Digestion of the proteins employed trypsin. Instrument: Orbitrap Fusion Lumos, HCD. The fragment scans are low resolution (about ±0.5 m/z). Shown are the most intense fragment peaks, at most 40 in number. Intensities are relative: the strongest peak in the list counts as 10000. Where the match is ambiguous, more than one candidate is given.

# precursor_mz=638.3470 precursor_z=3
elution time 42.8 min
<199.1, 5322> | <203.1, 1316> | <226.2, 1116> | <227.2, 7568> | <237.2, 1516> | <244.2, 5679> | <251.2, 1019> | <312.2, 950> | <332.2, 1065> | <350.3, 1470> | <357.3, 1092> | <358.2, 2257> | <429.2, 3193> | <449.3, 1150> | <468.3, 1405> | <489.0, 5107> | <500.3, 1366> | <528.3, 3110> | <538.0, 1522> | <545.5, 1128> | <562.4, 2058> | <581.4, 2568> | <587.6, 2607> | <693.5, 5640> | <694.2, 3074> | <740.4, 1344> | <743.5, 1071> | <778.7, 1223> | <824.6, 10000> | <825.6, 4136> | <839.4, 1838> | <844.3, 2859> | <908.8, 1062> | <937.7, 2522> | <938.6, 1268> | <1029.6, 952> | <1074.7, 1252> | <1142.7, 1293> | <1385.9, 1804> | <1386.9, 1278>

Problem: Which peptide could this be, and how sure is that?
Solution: PEMAVPDVHLPELQLPK
Certainty: very high

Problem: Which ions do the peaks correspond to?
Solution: 199.1 a2, 226.2 y2-H2O, 227.2 b2, 244.2 y2, 357.3 y3, 358.2 b3, 429.2 b4, 468.3 y4-NH3, 489.0 b9++, 500.3 a5, 528.3 b5, 538.0 y9++, 545.5 b10++, 581.4 y5-NH3, 587.6 y10++, 693.5 y12++, 740.4 b7, 778.7 y14++, 824.6 y7, 825.6 y7 isotope, 839.4 b8, 844.3 y15++, 908.8 y16++, 937.7 y8, 938.6 y8 isotope, 1074.7 y9, 1385.9 y12, 1386.9 y12 isotope

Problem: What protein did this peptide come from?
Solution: Periaxin (Prx, O55103), residues 597 to 613.